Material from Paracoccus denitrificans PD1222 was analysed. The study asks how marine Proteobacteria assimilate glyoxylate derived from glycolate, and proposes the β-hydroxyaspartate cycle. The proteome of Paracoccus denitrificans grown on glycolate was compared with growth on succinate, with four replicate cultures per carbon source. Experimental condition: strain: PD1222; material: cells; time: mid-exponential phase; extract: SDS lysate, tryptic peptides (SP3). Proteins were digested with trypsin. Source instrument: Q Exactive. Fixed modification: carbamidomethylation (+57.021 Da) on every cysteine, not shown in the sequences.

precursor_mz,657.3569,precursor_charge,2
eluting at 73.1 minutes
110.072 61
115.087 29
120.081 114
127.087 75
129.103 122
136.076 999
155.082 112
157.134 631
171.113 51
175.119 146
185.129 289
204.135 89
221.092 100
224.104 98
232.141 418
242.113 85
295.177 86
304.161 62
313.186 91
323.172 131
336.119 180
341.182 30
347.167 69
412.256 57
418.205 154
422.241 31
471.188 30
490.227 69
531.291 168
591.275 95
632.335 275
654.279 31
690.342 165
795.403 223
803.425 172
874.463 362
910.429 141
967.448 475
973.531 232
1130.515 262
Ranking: {"GPSVVALVTGEER": 0.99}
Monoisotopic mass: 1312.6987 Da
Bond coverage: 10 of 12
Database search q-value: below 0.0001
From protein: Helicase domain protein (Pden_1828, A1B331)
Taxon: Paracoccus denitrificans
Neutral mass: 1312.699 Da
Order not fixed by the main ion series: G1-P2, G10-E11
Identified fragments: 127.087 = a2 | 155.082 = b2 | 175.119 = y1 | 224.104 = b3-18 | 242.113 = b3 | 304.161 = y2 | 313.186 = a4 | 323.172 = b4-18 | 341.182 = b4 | 422.241 = b5-18 | 490.227 = y4 | 591.275 = y5 | 690.342 = y6 | 803.425 = y7 | 874.463 = y8 | 973.531 = y9